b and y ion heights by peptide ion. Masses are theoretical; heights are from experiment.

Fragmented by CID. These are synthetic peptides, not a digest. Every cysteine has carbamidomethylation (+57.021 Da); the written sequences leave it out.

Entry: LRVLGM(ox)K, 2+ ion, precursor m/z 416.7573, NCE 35
147.113	23	y1
270.187	21	b5++
270.192	21	b2
282.165	2	y5++
294.148	11	y2
343.705	18	b6++
351.170	30	y3
360.215	7	y6++
369.261	11	b3
464.254	8	y4
482.345	56	b4
539.366	38	b5
563.322	23	y5
686.402	100	b6
719.423	1	y6

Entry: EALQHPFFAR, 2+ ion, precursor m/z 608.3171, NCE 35
175.119	3	y1
201.087	5	b2
246.156	3	y2
290.148	1	b5++
314.171	4	b3
319.176	1	y5++
387.706	9	y6++
393.224	7	y3
412.208	1	b7++
442.230	10	b4
451.735	5	y7++
485.743	3	b8++
508.277	24	y8++
521.261	1	b9++
540.293	7	y4
543.796	20	y9++
579.289	36	b5
637.346	100	y5
676.341	2	b6
774.405	59	y6
823.410	3	b7
902.463	15	y7
970.478	3	b8
1015.547	2	y8
1041.515	5	b9
1086.584	1	y9

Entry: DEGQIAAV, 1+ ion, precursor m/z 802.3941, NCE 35
245.077	1	b2
260.160	1	y3
302.098	2	b3
373.245	2	y4
430.157	8	b4
501.303	2	y5
543.241	30	b5
558.325	4	y6
614.278	50	b6
685.315	100	b7
687.367	1	y7

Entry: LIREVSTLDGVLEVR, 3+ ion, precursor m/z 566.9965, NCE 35
175.119	2	y1
202.119	1	y3++
227.175	1	b2
256.663	1	b4++
258.661	2	y4++
274.187	10	y2
308.195	1	y5++
336.706	1	y6++
349.713	1	b6++
383.277	2	b3
394.219	5	y7++
400.237	3	b7++
403.230	38	y3
450.761	5	y8++
456.779	16	b8++
501.285	2	y9++
512.319	2	b4
514.293	50	b9++
516.314	100	y4
542.803	15	b10++
544.801	4	y10++
592.338	58	b11++
594.335	1	y11++
611.388	6	b5
615.382	9	y5
648.880	16	b12++
658.856	1	y12++
672.404	31	y6
698.420	4	b6
713.401	15	b13++
736.907	2	y13++
762.935	8	b14++
787.431	31	y7
793.449	1	y14++
799.467	10	b7
900.515	1	y8
912.551	6	b8
1001.563	1	y9
1027.578	2	b9
1084.600	6	b10
1088.595	1	y10
1183.668	2	b11
1296.752	1	b12
1425.795	1	b13

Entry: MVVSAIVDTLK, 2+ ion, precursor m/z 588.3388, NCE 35
231.116	33	b2
260.197	1	y2
288.174	1	y5++
330.185	15	b3
361.245	5	y3
380.234	1	y7++
417.217	7	b4
473.284	7	y9++
476.271	21	y4
488.254	17	b5
522.819	1	y10++
575.340	26	y5
601.338	10	b6
688.424	37	y6
700.406	13	b7
759.461	18	y7
815.433	5	b8
846.493	50	y8
916.481	2	b9
945.562	100	y9
1029.565	2	b10
1044.630	4	y10

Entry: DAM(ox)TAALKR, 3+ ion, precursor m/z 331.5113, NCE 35
152.111	1	y2++
175.119	6	y1
187.071	18	b2
208.653	1	y3++
244.171	13	y4++
279.690	9	y5++
303.214	6	y2
330.214	4	y6++
403.731	100	y7++
409.707	1	b8++
416.298	5	y3
435.154	1	b4
439.250	51	y8++
487.335	13	y4
506.192	1	b5
558.372	2	y5
577.229	1	b6
659.420	1	y6
690.313	1	b7

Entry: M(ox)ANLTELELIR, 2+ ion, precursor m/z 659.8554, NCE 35
219.080	17	b2
288.203	11	y2
322.211	1	y5++
333.123	17	b3
401.287	23	y3
437.256	1	y7++
446.207	32	b4
493.798	1	y8++
530.330	35	y4
547.254	11	b5
550.819	2	y9++
586.338	1	y10++
643.414	33	y5
676.297	5	b6
772.456	51	y6
789.381	7	b7
873.504	100	y7
918.424	8	b8
986.588	37	y8
1031.508	8	b9
1100.631	33	y9
1144.592	14	b10
1171.668	3	y10

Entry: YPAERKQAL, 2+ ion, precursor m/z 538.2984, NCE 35
203.139	1	y2
230.150	1	y4++
261.123	6	b2
308.200	1	y5++
331.198	1	y3
332.160	2	b3
372.722	2	y6++
373.203	2	b6++
408.240	13	y7++
437.233	22	b7++
456.767	100	y8++
459.293	6	y4
461.203	6	b4
472.751	30	b8++
615.394	12	y5
617.304	3	b5
744.436	9	y6
745.399	13	b6
815.473	23	y7
873.458	2	b7
912.526	4	y8
944.495	1	b8

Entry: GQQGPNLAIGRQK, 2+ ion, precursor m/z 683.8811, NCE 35
275.171	4	y2
314.146	7	b3
371.167	7	b4
431.272	7	y3
450.275	2	y8++
488.294	100	y4
498.801	13	y9++
527.312	43	y10++
546.799	6	b11++
591.341	62	y11++
601.378	47	y5
610.828	5	b12++
655.370	44	y12++
672.415	66	y6
695.347	7	b7
766.384	9	b8
785.499	28	y7
879.468	19	b9
899.542	5	y8
936.490	4	b10
996.595	45	y9
1053.616	80	y10
1092.591	19	b11
1181.675	19	y11
1220.649	15	b12

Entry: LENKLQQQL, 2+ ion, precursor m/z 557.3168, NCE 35
243.134	47	b2
243.140	47	b4++
260.160	13	y2
299.682	1	b5++
357.177	7	b3
363.711	1	b6++
379.232	1	y6++
388.219	24	y3
427.740	11	b7++
436.253	24	y7++
485.272	23	b4
491.769	100	b8++
500.775	10	y8++
516.278	18	y4
598.356	26	b5
629.362	16	y5
726.414	63	b6
757.457	9	y6
854.473	52	b7
871.500	59	y7
982.532	3	b8
1000.542	3	y8